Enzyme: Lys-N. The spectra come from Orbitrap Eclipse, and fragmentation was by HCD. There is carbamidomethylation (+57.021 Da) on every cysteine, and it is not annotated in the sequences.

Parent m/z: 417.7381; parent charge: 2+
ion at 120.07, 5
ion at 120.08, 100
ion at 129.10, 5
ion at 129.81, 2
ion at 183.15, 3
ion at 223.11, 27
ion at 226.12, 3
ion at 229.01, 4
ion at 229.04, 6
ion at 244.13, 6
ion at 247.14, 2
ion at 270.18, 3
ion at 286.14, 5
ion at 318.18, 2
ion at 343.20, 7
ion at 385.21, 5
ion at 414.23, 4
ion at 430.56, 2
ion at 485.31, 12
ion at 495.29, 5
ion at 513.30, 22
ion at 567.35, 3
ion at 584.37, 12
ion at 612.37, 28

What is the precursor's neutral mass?
It is 833.462 Da, since (m/z − 1.00728) × 2 gives that value.

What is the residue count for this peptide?
The peptide is 8 residues long.

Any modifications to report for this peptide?
Negative.

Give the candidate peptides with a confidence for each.
KDGLVVFG [almost certain]

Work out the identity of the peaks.
223.11 y2; 244.13 b2; 414.23 b4; 513.30 b5; 612.37 b6; 226.12 b2-H2O; 495.29 b5-H2O; 485.31 a5; 584.37 a6; 247.14 int(VF); 270.18 int(GLV); 286.14 int(DGL); 385.21 int(DGLV); 120.08 imm(F)